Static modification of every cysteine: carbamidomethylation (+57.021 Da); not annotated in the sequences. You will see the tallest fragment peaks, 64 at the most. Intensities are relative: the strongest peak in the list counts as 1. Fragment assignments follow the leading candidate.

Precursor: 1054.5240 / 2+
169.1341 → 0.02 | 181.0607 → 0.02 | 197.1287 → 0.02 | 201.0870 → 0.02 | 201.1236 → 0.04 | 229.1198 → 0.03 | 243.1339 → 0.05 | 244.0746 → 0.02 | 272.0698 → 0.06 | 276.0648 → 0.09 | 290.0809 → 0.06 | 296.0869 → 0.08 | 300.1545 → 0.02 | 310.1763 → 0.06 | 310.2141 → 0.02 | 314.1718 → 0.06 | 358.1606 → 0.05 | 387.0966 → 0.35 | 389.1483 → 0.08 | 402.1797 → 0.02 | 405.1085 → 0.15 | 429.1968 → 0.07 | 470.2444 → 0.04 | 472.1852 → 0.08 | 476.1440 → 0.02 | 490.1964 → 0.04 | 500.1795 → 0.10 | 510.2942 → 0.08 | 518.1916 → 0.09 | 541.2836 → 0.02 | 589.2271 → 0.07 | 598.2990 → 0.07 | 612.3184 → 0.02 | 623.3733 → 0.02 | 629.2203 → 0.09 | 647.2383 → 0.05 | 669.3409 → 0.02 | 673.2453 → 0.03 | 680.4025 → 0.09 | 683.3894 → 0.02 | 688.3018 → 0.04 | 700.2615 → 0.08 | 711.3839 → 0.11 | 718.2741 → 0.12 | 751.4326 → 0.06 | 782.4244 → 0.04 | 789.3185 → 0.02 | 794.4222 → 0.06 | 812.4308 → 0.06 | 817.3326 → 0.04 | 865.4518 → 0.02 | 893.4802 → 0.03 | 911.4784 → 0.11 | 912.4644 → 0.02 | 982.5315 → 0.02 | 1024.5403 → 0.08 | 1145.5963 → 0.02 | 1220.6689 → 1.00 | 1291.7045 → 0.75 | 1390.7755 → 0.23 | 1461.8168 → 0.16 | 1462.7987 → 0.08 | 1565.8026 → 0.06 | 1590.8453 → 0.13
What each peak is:
* 310.1763 = y(2)
* 510.2942 = y(4)
* 623.3733 = y(5)
* 680.4025 = y(6)
* 751.4326 = y(7)
* 911.4784 = y(8)
* 1024.5403 = y(9)
* 1220.6689 = y(11)
* 1291.7045 = y(12)
* 1390.7755 = y(13)
* 1461.8168 = y(14)
* 1590.8453 = y(15)
* 290.0809 = b(2)
* 405.1085 = b(3)
* 518.1916 = b(4)
* 647.2383 = b(5)
* 718.2741 = b(6)
* 817.3326 = b(7)
* 272.0698 = b(2)-H2O
* 387.0966 = b(3)-H2O
* 500.1795 = b(4)-H2O
* 629.2203 = b(5)-H2O
* 700.2615 = b(6)-H2O
* 490.1964 = a(4)
* 169.1341 = PV-CO internal
* 197.1287 = PV internal
* 201.0870 = EA internal
* 201.1236 = TV internal
* 229.1198 = DL internal
* 243.1339 = LE internal
* 276.0648 = CD internal
* 300.1545 = EAV internal
* 310.2141 = PVL internal
* 314.1718 = LEA internal
* 358.1606 = DLE internal
* 389.1483 = CDL internal
* 402.1797 = LCAG internal
* 429.1968 = DLEA internal
* 470.2444 = PVLC internal
* 541.2836 = PVLCA internal
* 598.2990 = PVLCAG internal
Shortlist:
1) ECDLEAVAPVLCAGITVYK (near certain, 99%)
Modified residues: only the fixed ones; Elemental formula: C92H150N22O30S2; Monoisotopic mass: 2107.0330 Da; Precursor error: +0.2 ppm; Cleavages seen: 14 of 18; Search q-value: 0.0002; Source protein: alcohol dehydrogenase (BJF96_g4110, A0A2J8CIU0); Residues: 145-163

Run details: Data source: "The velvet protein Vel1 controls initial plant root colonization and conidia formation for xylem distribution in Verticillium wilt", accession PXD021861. The sample was obtained from Verticillium dahliae JR2. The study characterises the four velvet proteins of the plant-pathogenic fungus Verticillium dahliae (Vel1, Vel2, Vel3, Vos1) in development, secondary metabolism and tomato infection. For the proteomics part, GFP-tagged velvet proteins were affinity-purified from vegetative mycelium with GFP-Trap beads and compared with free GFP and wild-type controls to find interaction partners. Recorded for this sample: strain: JR2; material: mycelium; medium: potato dextrose medium; time: 72 h growth; extract: GFP-Trap affinity pull-down. Proteins were digested with trypsin. Which instrument? Q Exactive HF. Charge deconvolution was applied to those fragments whose charge was readable.